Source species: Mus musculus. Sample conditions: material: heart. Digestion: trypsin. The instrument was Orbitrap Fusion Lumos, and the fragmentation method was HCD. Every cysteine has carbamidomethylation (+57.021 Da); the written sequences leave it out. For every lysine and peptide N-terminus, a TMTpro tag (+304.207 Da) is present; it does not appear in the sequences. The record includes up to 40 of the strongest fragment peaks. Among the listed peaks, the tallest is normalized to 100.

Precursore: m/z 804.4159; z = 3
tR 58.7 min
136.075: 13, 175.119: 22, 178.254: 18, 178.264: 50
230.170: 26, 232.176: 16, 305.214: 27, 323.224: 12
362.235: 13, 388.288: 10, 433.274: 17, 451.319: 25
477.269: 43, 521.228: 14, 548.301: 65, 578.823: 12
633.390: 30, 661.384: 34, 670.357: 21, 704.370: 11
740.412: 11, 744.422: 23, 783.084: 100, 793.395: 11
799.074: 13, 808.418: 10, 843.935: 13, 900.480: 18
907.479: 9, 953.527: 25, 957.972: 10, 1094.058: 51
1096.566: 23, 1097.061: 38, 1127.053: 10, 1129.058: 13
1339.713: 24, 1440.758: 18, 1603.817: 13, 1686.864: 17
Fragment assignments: 783.084 = precursor-CH4SO^3, 548.301 = b3, 477.269 = y4^2, 661.384 = b4, 633.390 = a4, 305.214 = whole tag, 451.319 = y1, 953.527 = y4, 1339.713 = y8, 744.422 = b5-CH4SO, 670.357 = y8^2, 1440.758 = y9, 433.274 = b2, 1686.864 = y11-CH4SO, 362.235 = b1, 1603.817 = y10, 136.075 = immonium Y, 808.418 = b5, 907.479 = b6-CH4SO
Proposed peptide: GADIM(ox)YTGTLDCWRK
Assignment confidence: 99%
Modified residues: oxidation on M5; Matched intensity: 57%; Cleavages seen: 9 of 14; From protein: ADP/ATP translocase 1 (Slc25a4, P48962); Residues: 246-260